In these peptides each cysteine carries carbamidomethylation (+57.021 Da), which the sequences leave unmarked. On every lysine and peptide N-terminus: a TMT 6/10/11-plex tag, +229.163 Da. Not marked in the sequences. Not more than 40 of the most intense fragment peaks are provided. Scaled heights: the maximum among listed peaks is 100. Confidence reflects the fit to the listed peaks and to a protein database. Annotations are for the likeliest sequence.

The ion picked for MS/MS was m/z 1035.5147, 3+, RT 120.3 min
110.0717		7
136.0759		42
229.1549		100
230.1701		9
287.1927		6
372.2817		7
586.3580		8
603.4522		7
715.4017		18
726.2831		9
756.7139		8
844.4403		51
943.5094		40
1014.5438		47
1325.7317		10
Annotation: imm. H 110.07, imm. Y 136.08, y2 229.15, whole tag 230.17, b1 287.19, a2 372.28, b3 586.36, b4 715.40, internal PDNHFD 726.28, b5 844.44, b6 943.51, b7 1014.54, b10 1325.73
Sequence: GLWEEVAPTLPDNHFDGILYDTYPL
Confidence in the match: high
Monoisotopic mass: 3103.5382 Da; Error: -5.1 ppm; Share of listed intensity explained: 96%; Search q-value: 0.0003; Taxon: Danio rerio; Measured neutral mass: 3103.522 Da; Order not shown by the fragments: L2-W3, P8-L10, P11-Y23, P24-L25

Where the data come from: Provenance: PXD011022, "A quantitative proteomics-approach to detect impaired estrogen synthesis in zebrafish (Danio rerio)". Species of origin: Danio rerio. Sample details: material: liver; time: 21 days exposure. Digestion: trypsin. The measurements were made on Q Exactive.